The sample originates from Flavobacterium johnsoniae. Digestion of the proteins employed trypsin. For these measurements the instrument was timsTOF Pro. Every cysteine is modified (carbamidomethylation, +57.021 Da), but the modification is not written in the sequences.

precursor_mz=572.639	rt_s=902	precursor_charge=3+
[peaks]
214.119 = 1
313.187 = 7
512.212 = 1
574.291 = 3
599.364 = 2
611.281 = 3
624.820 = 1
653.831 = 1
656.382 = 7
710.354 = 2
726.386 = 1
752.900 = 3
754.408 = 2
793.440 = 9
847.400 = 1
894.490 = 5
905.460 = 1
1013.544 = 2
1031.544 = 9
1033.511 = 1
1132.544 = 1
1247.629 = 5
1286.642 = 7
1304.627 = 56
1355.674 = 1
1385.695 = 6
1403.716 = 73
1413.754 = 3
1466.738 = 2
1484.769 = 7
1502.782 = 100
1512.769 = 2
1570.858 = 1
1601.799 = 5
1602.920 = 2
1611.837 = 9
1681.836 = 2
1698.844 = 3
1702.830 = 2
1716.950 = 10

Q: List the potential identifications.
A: NVVVGSEHTHGAQKPR
Match probability: 99%
Close rivals: n/a

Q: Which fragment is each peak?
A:
  214.12 b2
  313.19 b3
  599.36 y5
  656.38 y6
  793.44 y7
  894.49 y8
  905.46 b9-H2O
  1013.54 y9-H2O
  1031.54 y9
  1247.63 y11
  1286.64 y12-H2O
  1304.63 y12
  1385.70 y13-H2O
  1403.72 y13
  1484.77 y14-H2O
  1502.78 y14

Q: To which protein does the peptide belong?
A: Large ribosomal subunit protein uL13 (rplM, A0A1M5GAA6), residues 128 to 143.

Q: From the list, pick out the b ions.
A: b2 and b3.

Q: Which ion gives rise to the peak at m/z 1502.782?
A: The peak at m/z 1502.782 is assigned to y14, which represents the last 14 residues (VVGSEHTHGAQKPR), charge 1+.